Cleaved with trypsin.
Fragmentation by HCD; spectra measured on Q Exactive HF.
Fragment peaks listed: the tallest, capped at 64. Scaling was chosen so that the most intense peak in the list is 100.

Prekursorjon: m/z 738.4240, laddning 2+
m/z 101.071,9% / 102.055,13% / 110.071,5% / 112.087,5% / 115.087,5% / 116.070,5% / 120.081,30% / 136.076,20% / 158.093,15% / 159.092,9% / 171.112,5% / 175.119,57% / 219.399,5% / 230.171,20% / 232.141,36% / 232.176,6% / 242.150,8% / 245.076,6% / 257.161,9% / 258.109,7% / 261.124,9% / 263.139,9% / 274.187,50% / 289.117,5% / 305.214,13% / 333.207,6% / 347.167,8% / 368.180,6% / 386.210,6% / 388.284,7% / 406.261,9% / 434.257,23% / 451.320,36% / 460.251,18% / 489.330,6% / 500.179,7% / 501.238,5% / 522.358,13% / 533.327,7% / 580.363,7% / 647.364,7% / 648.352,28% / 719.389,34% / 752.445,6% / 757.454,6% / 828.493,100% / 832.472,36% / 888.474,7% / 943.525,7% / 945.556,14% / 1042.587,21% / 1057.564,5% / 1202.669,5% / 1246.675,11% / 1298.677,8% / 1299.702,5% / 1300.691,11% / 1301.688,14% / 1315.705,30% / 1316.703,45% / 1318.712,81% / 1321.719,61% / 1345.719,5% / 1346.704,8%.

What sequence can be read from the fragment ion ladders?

The precursor sits at m/z 738.4240 with charge 2+, so the neutral mass is 1474.833 Da.

y series from the C-terminal end, starting value H2O + H+ (19.018):
y1 175.119: +156.101 = R
y2 274.187: +99.068 = V
y 757.454: +483.267 = an open gap
y 828.493: +71.039 = A
y 943.525: +115.032 = D
y 1042.587: +99.062 = V
Last y ion to whole peptide (MH+): 433.25 = E with the terminal +304.21

b series (read from the N-terminus; start 1.007, a proton):
b1 434.257: +433.250 = E with the terminal +304.21
b2 533.327: +99.070 = V
b3 648.352: +115.025 = D
b4 719.389: +71.037 = A
b5 832.472: +113.083 = L/I
b6 945.556: +113.084 = L/I
b8 1202.669: +257.113 = tentatively A + W, or E + Q, order unknown
Going from the last b ion to the whole peptide (MH+ minus water): 255.16 = tentatively R + V, order unknown

So far the sequence reads [+304.2071]-EVDALL[257.113 Da]VR, with masses in place of the unread parts. L is written for L/I.

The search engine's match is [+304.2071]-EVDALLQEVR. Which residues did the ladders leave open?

Gap 257.113 -> QE (257.101)
Calculated mass 1474.832 Da; observed 1474.833 Da.

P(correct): 99%
Ion assignments: 828.493 y7; 175.119 y1; 274.187 y2; 832.472 b5; 719.389 b4; 648.352 b3; 434.257 b1; 1042.587 y9; 158.093 y1-17; 945.556 b6; 305.214 tag ion; 102.055 imm(E); 101.071 imm(Q); 406.261 a1; 257.161 y2-17; 533.327 b2; 943.525 y8; 757.454 y6; 112.087 imm(R-17); 1202.669 b8